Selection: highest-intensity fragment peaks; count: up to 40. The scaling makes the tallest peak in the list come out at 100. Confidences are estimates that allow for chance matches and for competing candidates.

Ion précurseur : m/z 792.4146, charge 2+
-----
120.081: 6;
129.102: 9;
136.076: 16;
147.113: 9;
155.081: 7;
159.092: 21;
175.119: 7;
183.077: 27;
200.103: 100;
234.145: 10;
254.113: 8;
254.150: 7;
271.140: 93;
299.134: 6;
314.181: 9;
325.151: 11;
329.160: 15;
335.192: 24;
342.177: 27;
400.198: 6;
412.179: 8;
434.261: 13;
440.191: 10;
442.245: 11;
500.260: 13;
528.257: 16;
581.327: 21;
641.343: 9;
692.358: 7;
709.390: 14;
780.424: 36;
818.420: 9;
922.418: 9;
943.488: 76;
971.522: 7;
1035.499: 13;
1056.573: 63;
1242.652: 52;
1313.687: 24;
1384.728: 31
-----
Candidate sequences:
- AQAAWLYAQFVTSK, near certain, 99%
Chemical formula: C75H110N18O20 | Calculated mass: 1582.8144 Da | Precursor error: +0.2 ppm | Matched intensity: 90% | Cleavages seen: 12 of 13 | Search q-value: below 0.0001 | Source protein: Carbohydrate ABC transporter substrate-binding protein, CUT1 family (Pden_4387, A1BAA7) | Residues: 412-425 | Precursor neutral mass: 1582.815 Da | Order not fixed by the main ion series: A1-Q2
Peak annotations:
* 120.081 = immonium F
* 129.102 = y1-H2O
* 136.076 = immonium Y
* 147.113 = y1
* 159.092 = immonium W
* 183.077 = b2-NH3
* 200.103 = b2
* 234.145 = y2
* 254.113 = b3-NH3
* 271.140 = b3
* 314.181 = a4
* 325.151 = b4-NH3
* 329.160 = int. AAW
* 335.192 = y3
* 342.177 = b4
* 434.261 = y4
* 442.245 = int. AAWL
* 500.260 = a5
* 528.257 = b5
* 581.327 = y5
* 641.343 = b6
* 692.358 = y6-NH3
* 709.390 = y6
* 780.424 = y7
* 943.488 = y8
* 1056.573 = y9
* 1242.652 = y10
* 1313.687 = y11
* 1384.728 = y12

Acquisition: Material from Paracoccus denitrificans SD1 was analysed. The sample: material: cells. Protease: trypsin. MS2 spectra: HCD, acquired on Orbitrap Exploris 480.